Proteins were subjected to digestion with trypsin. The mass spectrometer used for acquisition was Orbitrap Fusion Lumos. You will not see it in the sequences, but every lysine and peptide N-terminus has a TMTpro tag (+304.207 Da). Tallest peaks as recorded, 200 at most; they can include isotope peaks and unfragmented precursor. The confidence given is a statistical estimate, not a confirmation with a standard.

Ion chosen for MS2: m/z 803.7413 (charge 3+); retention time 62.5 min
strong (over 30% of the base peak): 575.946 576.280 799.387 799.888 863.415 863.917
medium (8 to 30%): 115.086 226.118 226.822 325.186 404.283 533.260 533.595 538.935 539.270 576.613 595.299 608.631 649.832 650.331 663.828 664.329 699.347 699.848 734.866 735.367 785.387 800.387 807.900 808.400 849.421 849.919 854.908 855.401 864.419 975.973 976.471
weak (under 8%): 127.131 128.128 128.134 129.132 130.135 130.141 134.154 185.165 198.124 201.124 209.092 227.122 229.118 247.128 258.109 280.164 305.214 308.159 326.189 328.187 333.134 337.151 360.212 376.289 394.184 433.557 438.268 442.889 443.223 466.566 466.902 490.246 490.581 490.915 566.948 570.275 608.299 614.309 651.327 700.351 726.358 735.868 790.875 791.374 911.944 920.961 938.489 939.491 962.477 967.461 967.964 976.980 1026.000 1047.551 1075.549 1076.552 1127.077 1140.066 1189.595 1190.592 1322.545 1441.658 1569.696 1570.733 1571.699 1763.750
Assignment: VYAGNEHNHAAQ(deam)QPQVLDI, 95%
Modifications: deamidation on Q12
Molecular formula: C99[13C]7H162N28[15N]2O34
Monoisotopic mass: 2408.2045 Da
Intensity explained: 60%
Cleavages seen: 13 of 18
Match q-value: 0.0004
Precursor neutral mass: 2408.202 Da
Residues whose order the peaks leave open: Y2-E6, D18-I19
Peaks accounted for:
127.131 → reporter
128.128 → reporter
128.134 → reporter
129.132 → reporter
130.135 → reporter
130.141 → reporter
134.154 → reporter
229.118 → y(2)-H2O
247.128 → y(2)
305.214 → cleaved tag
325.186 → int(PQV)
326.189 → int(PQV) isotope
328.187 → int(VLD)
360.212 → y(3)
376.289 → a(1)
394.184 → int(NHAA)
404.283 → b(1)
438.268 → int(PQVL)
595.299 → b(8) 2+
663.828 → b(9) 2+
664.329 → b(9) 2+ isotope
699.347 → b(10) 2+
699.848 → b(10) 2+ isotope
700.351 → b(10) 2+ 2nd isotope
726.358 → b(11)-NH3 2+
734.866 → b(11) 2+
735.367 → b(11) 2+ isotope
735.868 → b(11) 2+ 2nd isotope
790.875 → b(12)-NH3 2+
791.374 → b(12)-NH3 2+ isotope
799.387 → b(12) 2+
799.888 → b(12) 2+ isotope
800.387 → b(12) 2+ 2nd isotope
854.908 → b(13)-NH3 2+
863.415 → b(13) 2+
863.917 → b(13) 2+ isotope
864.419 → b(13) 2+ 2nd isotope
911.944 → b(14) 2+
938.489 → b(6)
939.491 → b(6) isotope
967.461 → b(15)-NH3 2+
967.964 → b(15)-NH3 2+ isotope
975.973 → b(15) 2+
976.471 → b(15) 2+ isotope
976.980 → b(15) 2+ 2nd isotope
1047.551 → a(7)
1075.549 → b(7)
1076.552 → b(7) isotope
1189.595 → b(8)
1190.592 → b(8) isotope